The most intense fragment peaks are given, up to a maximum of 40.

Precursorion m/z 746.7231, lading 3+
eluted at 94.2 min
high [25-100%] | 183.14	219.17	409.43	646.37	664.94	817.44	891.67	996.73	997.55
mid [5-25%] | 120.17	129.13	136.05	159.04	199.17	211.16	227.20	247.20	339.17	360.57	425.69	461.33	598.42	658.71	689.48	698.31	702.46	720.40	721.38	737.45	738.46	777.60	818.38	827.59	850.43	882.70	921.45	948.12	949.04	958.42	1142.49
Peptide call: FVPIQTEEMELAIFEKWK
Probability correct: 90%
Close rivals: none
Chemical formula: C106H160N22O29S
Theoretical neutral mass: 2237.1442 Da
Error: +1.4 ppm
Matched intensity: 57%
Backbone bonds with an ion: 8 of 17
Precursor neutral mass: 2237.147 Da
Residues whose order the peaks leave open: F1-V2, T6-L11, F14-E15, K16-K18
Fragment annotation: y3 +KWK at 461.33; y5 +FE at 737.45; y6 +I at 850.43; y6 2+ at 425.69; y7 +A at 921.45; y13 2+ at 827.59; y14 2+ +Q at 891.67; y15 2+ +I at 948.12; y16 2+ +P at 996.73; y16 3+ at 664.94; b2 +FV at 247.20; y1-H2O at 129.13; y5-NH3 at 720.40; y14-H2O 2+ at 882.70; a2 at 219.17; imm F at 120.17; imm W at 159.04; y5 13C at 738.46

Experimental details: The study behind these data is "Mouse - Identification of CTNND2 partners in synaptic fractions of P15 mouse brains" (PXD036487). Organism: Mus musculus. Conditions of this sample: strain: Swiss; material: brain synaptic membrane fraction; time: postnatal day 15. The protease here was trypsin. The peptide ions were fragmented by HCD; the mass spectrometer was Orbitrap Fusion. Low-resolution MS/MS; allow 0.5 m/z on fragment masses.